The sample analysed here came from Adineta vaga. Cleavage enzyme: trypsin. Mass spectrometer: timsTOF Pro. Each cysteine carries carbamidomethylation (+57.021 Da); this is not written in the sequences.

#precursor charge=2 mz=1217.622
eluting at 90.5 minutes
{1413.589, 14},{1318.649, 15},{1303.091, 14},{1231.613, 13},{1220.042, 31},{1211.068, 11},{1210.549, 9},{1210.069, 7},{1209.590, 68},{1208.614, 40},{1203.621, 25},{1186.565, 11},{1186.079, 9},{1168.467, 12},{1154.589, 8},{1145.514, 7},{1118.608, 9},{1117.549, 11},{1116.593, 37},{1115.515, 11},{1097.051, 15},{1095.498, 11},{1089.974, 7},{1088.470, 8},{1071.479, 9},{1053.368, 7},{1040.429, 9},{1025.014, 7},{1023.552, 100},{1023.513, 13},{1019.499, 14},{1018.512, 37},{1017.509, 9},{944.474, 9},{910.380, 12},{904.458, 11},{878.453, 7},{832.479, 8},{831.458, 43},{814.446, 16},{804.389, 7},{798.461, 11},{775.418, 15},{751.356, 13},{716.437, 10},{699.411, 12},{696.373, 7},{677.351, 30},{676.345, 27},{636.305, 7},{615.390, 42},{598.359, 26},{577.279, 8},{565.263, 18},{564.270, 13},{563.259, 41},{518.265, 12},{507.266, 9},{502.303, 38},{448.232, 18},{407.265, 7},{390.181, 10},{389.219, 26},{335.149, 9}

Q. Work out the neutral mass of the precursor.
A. 2433.229 Da, obtained as 2 × (m/z − 1.00728).

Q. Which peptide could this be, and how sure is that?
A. QIFLLTDGEVSNVDKVLDICR
Conf.: 0.90

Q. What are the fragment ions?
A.
- 335.149: y2
- 389.219: b3
- 448.232: y3
- 502.303: b4
- 563.259: y4
- 598.359: b5-17
- 615.390: b5
- 676.345: y5
- 699.411: b6-17
- 716.437: b6
- 775.418: y6
- 814.446: b7-17
- 831.458: b7
- 1017.509: b9
- 1023.513: y18^2
- 1097.051: y19^2
- 1116.593: b10
- 1203.621: b11
- 1208.614: prec-18^2
Apparently also in the isolation window: VFIM(ox)ENCEELMPEYLNFIK (2+, m/z 1218.07): y3 407.265, b5 636.305, b7 910.380, y8 1023.552, y9 1154.589, b9 1168.467